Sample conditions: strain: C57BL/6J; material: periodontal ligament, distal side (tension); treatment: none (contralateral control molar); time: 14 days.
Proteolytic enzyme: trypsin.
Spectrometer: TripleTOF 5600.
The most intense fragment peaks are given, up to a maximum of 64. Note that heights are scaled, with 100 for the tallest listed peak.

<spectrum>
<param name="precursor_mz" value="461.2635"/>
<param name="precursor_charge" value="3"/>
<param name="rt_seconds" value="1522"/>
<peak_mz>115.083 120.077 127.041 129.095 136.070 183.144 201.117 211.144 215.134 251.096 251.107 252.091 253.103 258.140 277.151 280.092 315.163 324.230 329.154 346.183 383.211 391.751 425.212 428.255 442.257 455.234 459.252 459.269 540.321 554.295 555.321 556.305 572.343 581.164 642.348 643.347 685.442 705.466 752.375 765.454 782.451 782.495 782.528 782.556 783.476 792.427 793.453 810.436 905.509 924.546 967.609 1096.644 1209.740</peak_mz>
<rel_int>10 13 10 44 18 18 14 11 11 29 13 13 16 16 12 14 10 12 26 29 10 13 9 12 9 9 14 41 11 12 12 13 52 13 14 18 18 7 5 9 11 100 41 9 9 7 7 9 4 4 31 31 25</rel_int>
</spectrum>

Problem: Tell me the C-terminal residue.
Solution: R, that is, arginine.

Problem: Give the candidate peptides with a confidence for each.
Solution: GDLEGKPILLNGR [99%]

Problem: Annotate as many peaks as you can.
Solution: internal-PI 211.144, a3 258.140, internal-PIL 324.230, y3-NH3 329.154, y3 346.183, y7++ 391.751, internal-LEGK 428.255, y12+++ 442.257, y4 459.269, y10-NH3++ 540.321, y5-NH3 555.321, y5 572.343, y6 685.442, y7-NH3 765.454, y7 782.495, b8-H2O 792.427, b8 810.436, b9-H2O 905.509, y9 967.609, y10 1096.644, y11 1209.740